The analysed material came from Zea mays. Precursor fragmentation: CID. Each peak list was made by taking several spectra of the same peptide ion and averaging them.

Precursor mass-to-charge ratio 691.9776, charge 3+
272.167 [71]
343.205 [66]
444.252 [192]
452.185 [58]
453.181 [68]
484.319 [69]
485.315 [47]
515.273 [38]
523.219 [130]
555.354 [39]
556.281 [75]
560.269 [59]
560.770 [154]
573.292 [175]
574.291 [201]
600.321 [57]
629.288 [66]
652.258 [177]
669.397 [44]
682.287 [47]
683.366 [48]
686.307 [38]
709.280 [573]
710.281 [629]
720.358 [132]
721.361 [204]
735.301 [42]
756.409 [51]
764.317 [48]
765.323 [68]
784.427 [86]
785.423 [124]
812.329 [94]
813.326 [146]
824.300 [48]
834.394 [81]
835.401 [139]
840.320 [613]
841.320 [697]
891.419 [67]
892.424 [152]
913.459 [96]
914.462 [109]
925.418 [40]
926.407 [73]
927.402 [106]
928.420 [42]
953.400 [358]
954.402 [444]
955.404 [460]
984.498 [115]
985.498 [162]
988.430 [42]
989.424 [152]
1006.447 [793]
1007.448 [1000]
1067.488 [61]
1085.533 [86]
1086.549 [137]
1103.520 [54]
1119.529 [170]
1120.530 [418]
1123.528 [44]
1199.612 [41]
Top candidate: HAQ(deam)DAEGMLIN(deam)GN(deam)FETAPR
Match probability: 0.99
Modified residues: deamidation on Q3, deamidation on N11 and deamidation on N13 | Molecular formula: C87H132N24O33S | Matched intensity: 50% | Bonds covered: 12 of 18 | Order not shown by the fragments: H1-D4, A5-G7, P18-R19
Peak identities: 272.167 -> y2, 343.205 -> y3, 444.252 -> y4, 573.292 -> y5, 720.358 -> y6, 835.401 -> y7, 892.424 -> y8, 1007.448 -> y9, 1120.530 -> y10, 560.770 -> y10++, 453.181 -> b4, 710.281 -> b7, 841.320 -> b8, 954.402 -> b9, 1067.488 -> b10, 556.281 -> y5-NH3, 989.424 -> y9-H2O, 1103.520 -> y10-NH3, 824.300 -> b8-NH3, 682.287 -> a7, 813.326 -> a8, 926.407 -> a9, 686.307 -> precursor-NH3+++, 955.404 -> b9 isotope